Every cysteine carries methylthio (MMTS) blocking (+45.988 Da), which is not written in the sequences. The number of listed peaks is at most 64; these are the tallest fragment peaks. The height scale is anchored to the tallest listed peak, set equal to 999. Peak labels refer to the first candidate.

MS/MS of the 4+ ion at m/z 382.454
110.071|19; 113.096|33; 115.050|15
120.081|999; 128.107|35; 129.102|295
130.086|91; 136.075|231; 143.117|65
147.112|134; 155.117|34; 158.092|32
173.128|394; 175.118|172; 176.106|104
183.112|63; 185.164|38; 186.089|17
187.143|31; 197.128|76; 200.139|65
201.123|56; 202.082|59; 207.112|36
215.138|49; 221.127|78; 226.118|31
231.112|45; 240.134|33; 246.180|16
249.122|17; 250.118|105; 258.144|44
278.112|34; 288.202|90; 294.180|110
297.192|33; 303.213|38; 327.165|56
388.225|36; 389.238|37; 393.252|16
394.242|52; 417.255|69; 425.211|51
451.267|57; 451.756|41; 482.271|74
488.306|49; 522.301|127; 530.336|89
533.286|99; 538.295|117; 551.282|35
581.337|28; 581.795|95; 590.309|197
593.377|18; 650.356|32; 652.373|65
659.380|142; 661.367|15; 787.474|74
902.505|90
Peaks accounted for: 175.12 y1, 303.21 y2, 417.26 y3, 530.34 y4, 659.38 y5, 787.47 y6, 394.24 y6 2+, 902.51 y7, 451.76 y7 2+, 533.29 y8 2+, 590.31 y9 2+, 249.12 b2, 158.09 y1-NH3, 581.80 y9-NH3 2+, 231.11 b2-H2O, 221.13 a2, 173.13 int TV-CO, 183.11 int TV-H2O, 201.12 int TV, 240.13 int KE-H2O, 250.12 int NY-CO, 258.14 int KE, 278.11 int NY, 120.08 imm(F), 136.08 imm(Y)
Putative peptide: FTVNYDKEINKR 99%
Mods: none
Chemical formula: C68H107N19O21
Species: Saccharomyces cerevisiae
Order not shown by the fragments: F1-T2

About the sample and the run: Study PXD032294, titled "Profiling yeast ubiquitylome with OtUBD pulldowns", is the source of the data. The material is from Saccharomyces cerevisiae. Experimental condition: material: whole cell lysate, affinity pulldown eluate; medium: YPD; time: mid-exponential phase. The digestion used trypsin. The mass spectrometer was Q Exactive.